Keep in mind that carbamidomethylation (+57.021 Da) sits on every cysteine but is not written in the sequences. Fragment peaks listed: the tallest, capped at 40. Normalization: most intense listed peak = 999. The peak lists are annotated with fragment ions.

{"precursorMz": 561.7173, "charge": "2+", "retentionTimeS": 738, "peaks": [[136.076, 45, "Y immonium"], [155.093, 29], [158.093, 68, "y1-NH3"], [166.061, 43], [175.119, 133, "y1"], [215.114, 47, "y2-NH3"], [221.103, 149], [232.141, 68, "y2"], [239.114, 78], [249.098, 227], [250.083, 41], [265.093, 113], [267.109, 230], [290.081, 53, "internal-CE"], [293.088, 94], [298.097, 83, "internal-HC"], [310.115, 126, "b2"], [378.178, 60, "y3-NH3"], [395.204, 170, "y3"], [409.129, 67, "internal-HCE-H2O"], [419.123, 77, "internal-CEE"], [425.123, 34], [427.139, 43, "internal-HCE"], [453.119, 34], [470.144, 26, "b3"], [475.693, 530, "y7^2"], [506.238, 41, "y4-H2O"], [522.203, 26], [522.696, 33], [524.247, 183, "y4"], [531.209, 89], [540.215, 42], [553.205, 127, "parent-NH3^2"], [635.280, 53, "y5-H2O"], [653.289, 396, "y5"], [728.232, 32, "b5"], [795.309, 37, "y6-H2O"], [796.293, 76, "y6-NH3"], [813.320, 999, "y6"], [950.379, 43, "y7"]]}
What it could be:
#1 [Carbamyl]-EHCEEYGR, probability 0.99
Mods: carbamylation on the N-terminus; Elemental formula: C44H63N15O18S; Calculated monoisotopic mass: 1121.4196 Da; Intensity explained: 74%; Protein's organism: Homo sapiens; Precursor neutral mass: 1121.420 Da; Residues the ladder does not order: none

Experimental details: Sampled organism(s): Homo sapiens. Proteins were subjected to digestion with trypsin. The technique used to fragment the peptides was HCD.